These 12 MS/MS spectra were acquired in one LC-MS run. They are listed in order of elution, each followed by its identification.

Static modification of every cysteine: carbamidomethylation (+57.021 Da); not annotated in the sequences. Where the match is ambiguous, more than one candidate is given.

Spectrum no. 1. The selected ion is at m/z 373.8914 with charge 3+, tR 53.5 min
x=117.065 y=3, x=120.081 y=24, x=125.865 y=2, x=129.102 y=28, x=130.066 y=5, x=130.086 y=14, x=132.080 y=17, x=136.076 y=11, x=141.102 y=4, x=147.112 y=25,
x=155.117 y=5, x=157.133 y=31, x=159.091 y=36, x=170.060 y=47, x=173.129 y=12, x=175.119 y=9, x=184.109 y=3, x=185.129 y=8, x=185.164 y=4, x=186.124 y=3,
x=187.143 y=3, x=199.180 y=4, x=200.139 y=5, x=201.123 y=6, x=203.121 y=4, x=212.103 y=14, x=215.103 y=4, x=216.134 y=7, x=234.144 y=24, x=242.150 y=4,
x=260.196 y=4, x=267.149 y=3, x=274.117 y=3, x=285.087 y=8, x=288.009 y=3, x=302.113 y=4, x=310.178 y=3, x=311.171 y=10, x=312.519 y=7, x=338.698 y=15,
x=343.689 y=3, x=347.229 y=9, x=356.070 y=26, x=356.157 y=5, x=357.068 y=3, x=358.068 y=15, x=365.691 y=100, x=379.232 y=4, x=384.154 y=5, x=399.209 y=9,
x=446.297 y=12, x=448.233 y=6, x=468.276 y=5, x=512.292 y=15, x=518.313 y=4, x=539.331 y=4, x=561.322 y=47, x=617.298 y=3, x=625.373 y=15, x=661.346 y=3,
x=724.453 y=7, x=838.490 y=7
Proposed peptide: AIPNVIISHR
Certainty: 0.90
Residues whose order the peaks leave open: A1-I2, S8-H9
What each peak is: 157.133 (a2); 175.119 (y1); 185.129 (b2); 312.519 (y8^3); 399.209 (y3); 468.276 (y8^2); 512.292 (y4); 625.373 (y5); 724.453 (y6); 838.490 (y7)

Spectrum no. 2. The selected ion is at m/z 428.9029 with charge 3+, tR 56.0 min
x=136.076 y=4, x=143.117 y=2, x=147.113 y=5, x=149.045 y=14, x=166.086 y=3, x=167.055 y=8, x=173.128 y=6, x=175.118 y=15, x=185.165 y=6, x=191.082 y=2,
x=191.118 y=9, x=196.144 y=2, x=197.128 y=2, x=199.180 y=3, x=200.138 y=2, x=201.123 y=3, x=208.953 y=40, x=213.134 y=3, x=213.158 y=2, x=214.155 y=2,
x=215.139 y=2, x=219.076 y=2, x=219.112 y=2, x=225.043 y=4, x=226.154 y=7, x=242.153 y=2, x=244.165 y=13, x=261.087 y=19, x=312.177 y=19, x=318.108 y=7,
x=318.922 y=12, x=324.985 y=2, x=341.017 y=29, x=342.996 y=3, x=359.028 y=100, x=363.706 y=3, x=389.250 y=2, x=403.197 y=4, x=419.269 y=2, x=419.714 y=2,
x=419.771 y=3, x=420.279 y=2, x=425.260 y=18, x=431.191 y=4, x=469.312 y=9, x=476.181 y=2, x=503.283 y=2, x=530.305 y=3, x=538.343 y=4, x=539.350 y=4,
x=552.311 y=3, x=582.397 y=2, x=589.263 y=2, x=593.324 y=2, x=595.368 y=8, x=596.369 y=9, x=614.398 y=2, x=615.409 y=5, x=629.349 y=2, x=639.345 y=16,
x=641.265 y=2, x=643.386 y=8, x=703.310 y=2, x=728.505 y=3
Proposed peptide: VM(ox)DNLNLPKPK
Certainty: 0.90
Residues whose order the peaks leave open: M2-N4, P8-K9
What each peak is: 147.113 (y1); 226.154 (y2-18); 244.165 (y2); 469.312 (y4); 476.181 (b4); 582.397 (y5); 589.263 (b5); 593.324 (y10^2); 703.310 (b6)

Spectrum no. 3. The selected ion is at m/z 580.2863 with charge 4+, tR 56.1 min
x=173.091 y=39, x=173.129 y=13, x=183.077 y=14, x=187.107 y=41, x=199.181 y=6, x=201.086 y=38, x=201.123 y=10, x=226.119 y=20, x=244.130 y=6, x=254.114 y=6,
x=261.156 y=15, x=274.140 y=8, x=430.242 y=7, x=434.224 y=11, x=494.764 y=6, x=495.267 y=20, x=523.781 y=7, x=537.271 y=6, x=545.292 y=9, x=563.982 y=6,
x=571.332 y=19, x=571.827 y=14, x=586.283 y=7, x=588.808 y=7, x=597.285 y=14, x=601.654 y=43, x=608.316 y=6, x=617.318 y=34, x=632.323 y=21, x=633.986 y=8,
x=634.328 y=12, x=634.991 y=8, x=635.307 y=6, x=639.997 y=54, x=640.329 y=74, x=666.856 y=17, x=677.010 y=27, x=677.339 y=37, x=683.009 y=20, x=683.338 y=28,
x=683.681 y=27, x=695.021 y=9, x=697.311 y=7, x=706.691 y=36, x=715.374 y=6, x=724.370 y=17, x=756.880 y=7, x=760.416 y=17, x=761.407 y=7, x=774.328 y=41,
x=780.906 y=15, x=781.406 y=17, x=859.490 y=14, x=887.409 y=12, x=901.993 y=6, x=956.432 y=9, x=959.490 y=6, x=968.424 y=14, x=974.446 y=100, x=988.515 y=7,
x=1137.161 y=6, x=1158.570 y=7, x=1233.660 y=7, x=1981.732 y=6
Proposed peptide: EAAEDGGKLDVGSTEVKLEENK
Certainty: 0.99
Residues whose order the peaks leave open: E1-A2, G6-K8, L18-E20, N21-K22
What each peak is: 173.091 (a2); 183.077 (b2-18); 201.086 (b2); 244.130 (a3); 254.114 (b3-18); 261.156 (y2); 430.242 (y7^2); 494.764 (y8^2); 545.292 (y9^2); 588.808 (y10^2); 601.654 (y17^3); 608.316 (y11-18^2); 617.318 (y11^2); 632.323 (y5); 639.997 (y18^3); 640.329 (y18^3+i); 666.856 (y12^2); 683.009 (y19^3); 683.338 (y19^3+i); 706.691 (y20^3); 715.374 (y13-18^2); 724.370 (y13^2); 760.416 (y6); 780.906 (y14^2); 781.406 (y14^2+i); 859.490 (y7); 901.993 (y17^2); 959.490 (y18^2); 968.424 (b10-18); 988.515 (y8)

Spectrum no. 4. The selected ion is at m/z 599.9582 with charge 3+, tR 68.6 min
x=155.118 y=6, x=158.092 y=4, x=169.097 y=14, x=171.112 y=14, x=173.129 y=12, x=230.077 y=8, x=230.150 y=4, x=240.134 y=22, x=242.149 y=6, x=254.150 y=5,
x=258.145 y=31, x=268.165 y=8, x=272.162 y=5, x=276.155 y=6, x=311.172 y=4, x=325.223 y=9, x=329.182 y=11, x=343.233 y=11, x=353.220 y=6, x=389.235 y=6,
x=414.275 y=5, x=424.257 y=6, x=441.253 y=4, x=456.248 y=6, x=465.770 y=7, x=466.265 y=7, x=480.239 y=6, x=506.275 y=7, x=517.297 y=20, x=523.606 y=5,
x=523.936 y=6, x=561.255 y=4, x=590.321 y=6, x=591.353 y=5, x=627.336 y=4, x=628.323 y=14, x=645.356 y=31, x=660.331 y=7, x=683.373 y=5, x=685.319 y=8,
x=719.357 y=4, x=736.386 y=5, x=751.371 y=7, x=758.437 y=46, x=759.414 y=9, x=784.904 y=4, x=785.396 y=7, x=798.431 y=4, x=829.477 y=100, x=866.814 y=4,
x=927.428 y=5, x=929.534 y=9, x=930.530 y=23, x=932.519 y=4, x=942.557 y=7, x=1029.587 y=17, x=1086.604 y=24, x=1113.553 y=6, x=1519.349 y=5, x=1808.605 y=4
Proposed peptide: GGDPTKEPEQVVHYEI
Certainty: 0.90
Residues whose order the peaks leave open: G1-D3, T5-E7, P8-Q10, V12-I16
What each peak is: 230.077 (b3); 523.606 (y13^3); 523.936 (y13^3+i); 561.255 (b11-17^2); 660.331 (y5); 685.319 (b7); 736.386 (y12^2); 759.414 (y6); 784.904 (y13^2); 1113.553 (y9)

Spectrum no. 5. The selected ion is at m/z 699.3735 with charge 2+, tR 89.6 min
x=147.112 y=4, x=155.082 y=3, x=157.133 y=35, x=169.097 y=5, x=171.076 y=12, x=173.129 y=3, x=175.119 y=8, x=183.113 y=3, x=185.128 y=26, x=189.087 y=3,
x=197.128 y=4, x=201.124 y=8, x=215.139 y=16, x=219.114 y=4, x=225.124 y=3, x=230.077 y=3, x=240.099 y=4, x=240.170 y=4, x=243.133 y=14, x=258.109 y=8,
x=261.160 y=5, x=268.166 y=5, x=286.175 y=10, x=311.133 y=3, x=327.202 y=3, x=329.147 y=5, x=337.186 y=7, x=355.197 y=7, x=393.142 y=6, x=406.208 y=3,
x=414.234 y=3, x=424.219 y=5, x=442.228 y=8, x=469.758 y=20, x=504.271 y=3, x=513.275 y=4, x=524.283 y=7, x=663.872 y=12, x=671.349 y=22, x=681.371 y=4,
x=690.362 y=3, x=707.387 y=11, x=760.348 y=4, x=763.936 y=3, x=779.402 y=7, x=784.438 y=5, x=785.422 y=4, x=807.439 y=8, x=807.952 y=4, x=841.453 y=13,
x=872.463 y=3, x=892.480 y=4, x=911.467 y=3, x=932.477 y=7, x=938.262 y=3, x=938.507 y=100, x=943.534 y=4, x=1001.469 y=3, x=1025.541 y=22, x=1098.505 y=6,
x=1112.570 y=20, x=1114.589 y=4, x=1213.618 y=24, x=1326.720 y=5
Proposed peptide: ALTSSPGIFSYVR
Certainty: 0.99
Residues whose order the peaks leave open: A1-L2, S10-V12
What each peak is: 155.082 (int(PG)); 157.133 (a2); 171.076 (int(TS-18)); 175.119 (y1); 185.128 (b2); 189.087 (int(TS)); 197.128 (int(LT-18)); 215.139 (int(LT)); 261.160 (int(IF)); 268.166 (b3-18); 286.175 (b3); 329.147 (int(SSPG)); 355.197 (b4-18); 442.228 (b5-18); 469.758 (y8^2); 504.271 (y9-18^2); 513.275 (y9^2); 524.283 (y4); 671.349 (y5); 690.362 (precursor-18^2); 784.438 (y6); 841.453 (y7); 938.507 (y8); 1025.541 (y9); 1112.570 (y10); 1213.618 (y11)

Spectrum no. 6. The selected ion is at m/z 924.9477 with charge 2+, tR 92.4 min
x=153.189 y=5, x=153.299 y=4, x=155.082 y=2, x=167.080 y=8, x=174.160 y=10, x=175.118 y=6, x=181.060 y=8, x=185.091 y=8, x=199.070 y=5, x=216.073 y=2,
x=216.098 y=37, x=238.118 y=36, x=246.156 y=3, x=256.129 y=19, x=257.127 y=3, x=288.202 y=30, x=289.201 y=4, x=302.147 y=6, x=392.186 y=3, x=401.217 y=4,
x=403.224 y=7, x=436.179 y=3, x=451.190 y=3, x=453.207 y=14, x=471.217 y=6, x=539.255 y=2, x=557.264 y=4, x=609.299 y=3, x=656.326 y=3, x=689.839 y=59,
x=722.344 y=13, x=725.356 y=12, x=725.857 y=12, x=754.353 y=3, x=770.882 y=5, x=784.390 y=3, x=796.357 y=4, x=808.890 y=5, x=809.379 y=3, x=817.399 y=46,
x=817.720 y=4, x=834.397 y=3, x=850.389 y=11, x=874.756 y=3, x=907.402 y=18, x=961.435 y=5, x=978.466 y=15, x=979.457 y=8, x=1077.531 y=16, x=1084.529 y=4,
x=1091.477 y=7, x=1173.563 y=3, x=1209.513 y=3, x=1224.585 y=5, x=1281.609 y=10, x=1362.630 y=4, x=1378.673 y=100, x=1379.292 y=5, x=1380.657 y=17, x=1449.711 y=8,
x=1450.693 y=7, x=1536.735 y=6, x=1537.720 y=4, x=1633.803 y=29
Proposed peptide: SQPSAPGFVQQGFDDLR
Certainty: 0.99
Residues whose order the peaks leave open: S1-Q2, G12-D14
What each peak is: 155.082 (int(PG)); 167.080 (int(PS-18)); 175.118 (y1); 185.091 (int(PS)); 199.070 (b2-17); 216.098 (b2); 238.118 (int(PSA-18)); 256.129 (int(PSA)); 288.202 (y2); 302.147 (int(PGF)); 401.217 (int(PGFV)); 403.224 (y3); 453.207 (b5-18); 471.217 (b5); 689.839 (y12^2); 722.344 (y6); 725.356 (y13^2); 725.857 (y13^2+i); 754.353 (b8-18); 808.890 (y15-17^2); 817.399 (y15^2); 850.389 (y7); 961.435 (y8-17); 978.466 (y8); 1077.531 (y9); 1224.585 (y10); 1281.609 (y11); 1378.673 (y12); 1449.711 (y13); 1536.735 (y14); 1633.803 (y15)

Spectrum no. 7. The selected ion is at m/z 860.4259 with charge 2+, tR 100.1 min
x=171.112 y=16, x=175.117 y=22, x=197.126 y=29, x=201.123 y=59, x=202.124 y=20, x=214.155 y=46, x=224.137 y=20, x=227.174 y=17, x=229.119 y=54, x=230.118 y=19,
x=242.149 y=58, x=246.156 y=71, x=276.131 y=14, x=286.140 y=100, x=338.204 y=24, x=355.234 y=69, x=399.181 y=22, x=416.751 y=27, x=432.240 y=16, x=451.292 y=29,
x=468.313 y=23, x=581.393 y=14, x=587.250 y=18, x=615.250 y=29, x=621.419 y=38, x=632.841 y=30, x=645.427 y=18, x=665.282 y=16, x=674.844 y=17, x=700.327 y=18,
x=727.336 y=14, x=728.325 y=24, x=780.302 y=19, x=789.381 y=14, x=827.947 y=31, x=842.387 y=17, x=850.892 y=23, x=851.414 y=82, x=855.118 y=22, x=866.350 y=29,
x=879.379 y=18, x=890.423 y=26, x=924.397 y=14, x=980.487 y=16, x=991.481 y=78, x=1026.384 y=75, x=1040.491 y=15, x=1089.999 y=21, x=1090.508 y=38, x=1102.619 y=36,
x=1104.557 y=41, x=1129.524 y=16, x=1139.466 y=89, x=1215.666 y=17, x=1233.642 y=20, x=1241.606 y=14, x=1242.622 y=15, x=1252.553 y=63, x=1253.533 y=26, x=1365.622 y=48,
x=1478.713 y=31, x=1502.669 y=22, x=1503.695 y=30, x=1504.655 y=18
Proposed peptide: QLILLLCSEENMEK
Certainty: 0.90
Residues whose order the peaks leave open: Q1-L2, S8-K14
What each peak is: 214.155 (a2); 224.137 (b2-18); 242.149 (b2); 338.204 (b3-17); 355.234 (b3); 451.292 (b4-17); 468.313 (b4); 581.393 (b5); 851.414 (precursor-18^2); 866.350 (y7); 1026.384 (y8); 1139.466 (y9); 1252.553 (y10); 1365.622 (y11); 1478.713 (y12)

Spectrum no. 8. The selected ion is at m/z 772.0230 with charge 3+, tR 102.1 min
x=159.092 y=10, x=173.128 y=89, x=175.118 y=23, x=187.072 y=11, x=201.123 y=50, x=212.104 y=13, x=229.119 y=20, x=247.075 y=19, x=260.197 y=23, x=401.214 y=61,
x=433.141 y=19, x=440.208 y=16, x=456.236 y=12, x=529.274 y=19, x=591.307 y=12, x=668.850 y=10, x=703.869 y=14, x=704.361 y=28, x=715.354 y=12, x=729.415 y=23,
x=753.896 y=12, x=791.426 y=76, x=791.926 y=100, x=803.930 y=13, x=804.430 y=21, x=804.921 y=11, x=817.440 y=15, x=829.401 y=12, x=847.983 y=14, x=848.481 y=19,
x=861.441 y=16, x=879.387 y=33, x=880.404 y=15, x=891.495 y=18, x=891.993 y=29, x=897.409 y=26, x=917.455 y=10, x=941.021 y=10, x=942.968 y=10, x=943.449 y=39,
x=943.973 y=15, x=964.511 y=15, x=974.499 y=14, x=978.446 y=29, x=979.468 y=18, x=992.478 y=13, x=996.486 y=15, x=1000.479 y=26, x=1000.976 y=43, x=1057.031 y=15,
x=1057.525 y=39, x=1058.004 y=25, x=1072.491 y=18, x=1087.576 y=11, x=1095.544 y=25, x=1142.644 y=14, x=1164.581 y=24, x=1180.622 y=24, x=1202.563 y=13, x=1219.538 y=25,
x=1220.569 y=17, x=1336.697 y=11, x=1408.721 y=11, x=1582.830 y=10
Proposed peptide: DVHEDSLTVVFENNWQPER
Certainty: 0.99
Residues whose order the peaks leave open: D1-E4, D5-T8, P17-E18
What each peak is: 159.092 (immonium W); 175.118 (y1); 401.214 (y3); 529.274 (y4); 715.354 (y5); 829.401 (y6); 879.387 (b8-18); 897.409 (b8); 917.455 (y15^2); 943.449 (y7); 978.446 (b9-18); 996.486 (b9); 1072.491 (y8); 1095.544 (b10); 1219.538 (y9)

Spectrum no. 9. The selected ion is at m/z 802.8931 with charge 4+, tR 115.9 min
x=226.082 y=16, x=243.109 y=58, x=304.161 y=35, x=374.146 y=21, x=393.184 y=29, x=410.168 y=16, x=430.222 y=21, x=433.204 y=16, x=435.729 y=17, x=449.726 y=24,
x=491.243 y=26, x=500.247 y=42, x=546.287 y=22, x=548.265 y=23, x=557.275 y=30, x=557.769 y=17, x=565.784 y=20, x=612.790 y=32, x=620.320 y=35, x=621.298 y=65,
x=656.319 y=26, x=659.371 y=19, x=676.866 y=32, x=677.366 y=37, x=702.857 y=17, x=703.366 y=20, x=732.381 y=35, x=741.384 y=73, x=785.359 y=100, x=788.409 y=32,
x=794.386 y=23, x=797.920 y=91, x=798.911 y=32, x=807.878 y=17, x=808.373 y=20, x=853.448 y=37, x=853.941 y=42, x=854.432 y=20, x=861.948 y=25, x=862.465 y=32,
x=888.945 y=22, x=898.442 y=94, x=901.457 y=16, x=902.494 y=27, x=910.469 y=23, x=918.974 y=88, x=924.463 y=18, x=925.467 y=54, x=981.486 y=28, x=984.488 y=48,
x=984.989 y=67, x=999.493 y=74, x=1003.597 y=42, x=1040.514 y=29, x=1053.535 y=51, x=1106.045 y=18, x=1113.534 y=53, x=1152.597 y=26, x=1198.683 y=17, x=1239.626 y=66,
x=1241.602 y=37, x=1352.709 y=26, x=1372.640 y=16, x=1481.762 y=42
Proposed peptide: CLRPEELTNQMNQIEISVQHELLEER
Certainty: 0.99
Residues whose order the peaks leave open: C1-R3, P4-E5, E25-R26
What each peak is: 243.109 (int(NQ)); 304.161 (y2); 374.146 (int(NQM)); 393.184 (b6^2); 430.222 (b3); 433.204 (y3); 449.726 (b7^2); 491.243 (b8-18^2); 500.247 (b8^2); 546.287 (y4); 548.265 (b9-18^2); 557.275 (b9^2); 612.790 (b10-17^2); 620.320 (y10^2); 621.298 (b10^2); 656.319 (b5); 659.371 (y5); 676.866 (y11^2); 677.366 (y11^2+i); 732.381 (y12-18^2); 741.384 (y12^2); 785.359 (b6); 788.409 (y6); 797.920 (y13^2); 807.878 (b13^2); 808.373 (b13^2+i); 853.448 (y14-17^2); 861.948 (y14^2); 898.442 (b7); 910.469 (y15-17^2); 918.974 (y15^2); 925.467 (y7); 981.486 (b8-18); 984.488 (y16^2); 984.989 (y16^2+i); 999.493 (b8); 1053.535 (y8); 1113.534 (b9); 1152.597 (y9); 1239.626 (y10); 1241.602 (b10); 1352.709 (y11); 1372.640 (b11); 1481.762 (y12)

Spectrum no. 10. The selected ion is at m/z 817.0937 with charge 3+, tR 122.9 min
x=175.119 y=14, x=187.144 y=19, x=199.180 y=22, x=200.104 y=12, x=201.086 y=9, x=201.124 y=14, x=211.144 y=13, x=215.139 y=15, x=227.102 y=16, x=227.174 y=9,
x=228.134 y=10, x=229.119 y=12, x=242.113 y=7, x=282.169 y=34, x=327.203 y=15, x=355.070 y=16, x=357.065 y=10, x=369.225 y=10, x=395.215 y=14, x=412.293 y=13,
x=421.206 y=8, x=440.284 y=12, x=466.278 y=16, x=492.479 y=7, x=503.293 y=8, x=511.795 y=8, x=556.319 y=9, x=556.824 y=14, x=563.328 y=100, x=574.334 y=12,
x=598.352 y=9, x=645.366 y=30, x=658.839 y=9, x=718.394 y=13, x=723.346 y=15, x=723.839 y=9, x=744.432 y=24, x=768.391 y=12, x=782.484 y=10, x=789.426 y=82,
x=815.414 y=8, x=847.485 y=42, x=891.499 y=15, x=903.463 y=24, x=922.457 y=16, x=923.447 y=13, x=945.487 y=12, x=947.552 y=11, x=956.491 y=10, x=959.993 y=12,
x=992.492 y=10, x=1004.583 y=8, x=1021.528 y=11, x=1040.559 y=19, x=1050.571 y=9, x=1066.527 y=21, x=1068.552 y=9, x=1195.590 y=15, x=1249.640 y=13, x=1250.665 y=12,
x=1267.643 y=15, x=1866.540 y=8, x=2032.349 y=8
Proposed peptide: SGTLNIKQDDPFELFVAATNIR
Certainty: 0.90
Residues whose order the peaks leave open: S1-F12, T19-I21
What each peak is: 175.119 (y1); 503.293 (y4); 556.319 (y5-18); 574.334 (y5); 645.366 (y6); 658.839 (b12^2); 723.346 (b13^2); 744.432 (y7); 891.499 (y8); 1004.583 (y9)
Apparently also in the isolation window: ILGGVISAISEAAAQYNPEPPPPR (3+), giving 227.174 (b2); 369.225 (y3); 440.284 (b5); 466.278 (y4); 563.328 (y5); 789.426 (y7); 903.463 (y8); 1066.527 (y9)

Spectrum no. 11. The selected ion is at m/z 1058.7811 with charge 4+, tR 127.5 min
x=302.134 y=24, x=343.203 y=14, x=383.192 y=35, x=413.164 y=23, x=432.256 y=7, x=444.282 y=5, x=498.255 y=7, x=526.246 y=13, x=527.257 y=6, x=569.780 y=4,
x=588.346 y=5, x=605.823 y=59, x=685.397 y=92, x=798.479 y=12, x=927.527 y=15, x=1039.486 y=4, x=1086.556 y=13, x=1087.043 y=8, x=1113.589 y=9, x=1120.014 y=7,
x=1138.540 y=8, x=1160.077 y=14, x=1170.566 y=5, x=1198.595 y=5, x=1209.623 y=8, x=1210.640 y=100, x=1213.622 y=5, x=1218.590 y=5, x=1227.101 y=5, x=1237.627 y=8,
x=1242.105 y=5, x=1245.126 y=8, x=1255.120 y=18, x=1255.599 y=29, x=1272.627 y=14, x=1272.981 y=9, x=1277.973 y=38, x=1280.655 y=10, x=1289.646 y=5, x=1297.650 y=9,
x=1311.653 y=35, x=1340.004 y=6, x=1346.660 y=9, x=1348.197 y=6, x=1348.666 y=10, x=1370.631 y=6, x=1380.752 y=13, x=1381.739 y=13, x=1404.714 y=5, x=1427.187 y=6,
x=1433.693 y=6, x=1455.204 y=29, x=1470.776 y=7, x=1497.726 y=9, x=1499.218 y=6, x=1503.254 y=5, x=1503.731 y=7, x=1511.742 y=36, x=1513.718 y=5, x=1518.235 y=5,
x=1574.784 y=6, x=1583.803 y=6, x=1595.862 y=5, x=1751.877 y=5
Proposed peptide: DVSVPELQEAYHAVVLSYGAEDHQTLGIPGEELPGVVSAR
Certainty: 0.90
Residues whose order the peaks leave open: D1-V2, E6-H23, Q24-L26, G30-E31, G35-V36, V37-R40
What each peak is: 302.134 (b3); 343.203 (y7^2); 383.192 (b4-18); 413.164 (int(PGEE)); 432.256 (y4); 498.255 (b5); 526.246 (int(PGEEL)); 588.346 (y6); 605.823 (y12^2); 685.397 (y7); 798.479 (y8); 927.527 (y9); 1113.589 (y11); 1210.640 (y12); 1255.599 (b23^2); 1277.973 (y36^3); 1289.646 (y25-17^2); 1340.004 (y38^3); 1380.752 (y14); 1455.204 (b27^2); 1511.742 (b28^2)

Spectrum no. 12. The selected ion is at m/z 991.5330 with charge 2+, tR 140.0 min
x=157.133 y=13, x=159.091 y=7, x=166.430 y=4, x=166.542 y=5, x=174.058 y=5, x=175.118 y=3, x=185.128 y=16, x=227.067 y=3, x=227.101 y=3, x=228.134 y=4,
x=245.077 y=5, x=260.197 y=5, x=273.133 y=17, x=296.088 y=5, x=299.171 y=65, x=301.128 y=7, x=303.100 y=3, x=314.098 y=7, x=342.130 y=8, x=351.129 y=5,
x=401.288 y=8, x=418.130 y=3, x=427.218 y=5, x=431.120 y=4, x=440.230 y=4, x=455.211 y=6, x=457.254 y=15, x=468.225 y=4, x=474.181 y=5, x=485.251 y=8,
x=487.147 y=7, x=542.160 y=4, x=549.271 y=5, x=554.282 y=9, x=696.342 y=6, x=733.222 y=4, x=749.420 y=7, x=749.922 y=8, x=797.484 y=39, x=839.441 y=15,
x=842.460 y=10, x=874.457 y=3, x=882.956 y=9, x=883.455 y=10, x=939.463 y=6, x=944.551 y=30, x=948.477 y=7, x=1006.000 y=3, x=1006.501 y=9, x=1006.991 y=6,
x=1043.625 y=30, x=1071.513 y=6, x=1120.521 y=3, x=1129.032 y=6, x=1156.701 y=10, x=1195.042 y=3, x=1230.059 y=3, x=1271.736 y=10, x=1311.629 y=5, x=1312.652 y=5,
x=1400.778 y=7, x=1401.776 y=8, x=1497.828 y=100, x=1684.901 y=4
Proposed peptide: AINWPEDIVFPALDILR
Certainty: 0.99
Residues whose order the peaks leave open: A1-I2, P11-D14
What each peak is: 157.133 (a2); 159.091 (immonium W); 175.118 (y1); 185.128 (b2); 227.067 (int(ED-18)); 227.101 (int(PE)); 228.134 (int(IN)); 245.077 (int(ED)); 273.133 (int(NW-28)); 299.171 (b3); 301.128 (int(NW)); 342.130 (int(PED)); 401.288 (y3); 455.211 (int(PEDI)); 457.254 (a4); 468.225 (b4-17); 485.251 (b4); 554.282 (int(PEDIV)); 749.420 (y13^2); 749.922 (y13^2+i); 797.484 (y7); 842.460 (y14^2); 939.463 (b8); 944.551 (y8); 1043.625 (y9); 1156.701 (y10); 1271.736 (y11); 1400.778 (y12); 1401.776 (y12+i); 1497.828 (y13)

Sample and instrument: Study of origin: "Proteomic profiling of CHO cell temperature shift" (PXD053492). organism=Cricetulus griseus. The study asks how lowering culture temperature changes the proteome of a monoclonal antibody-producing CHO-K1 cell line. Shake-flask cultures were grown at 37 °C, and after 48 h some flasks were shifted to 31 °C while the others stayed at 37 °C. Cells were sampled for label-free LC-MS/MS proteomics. The sample: strain: CHO-K1 (monoclonal antibody producing); material: cells; medium: SFM-II; treatment: 37 °C (no shift). enzyme=trypsin. Note that the data were acquired on Orbitrap Eclipse with HCD fragmentation.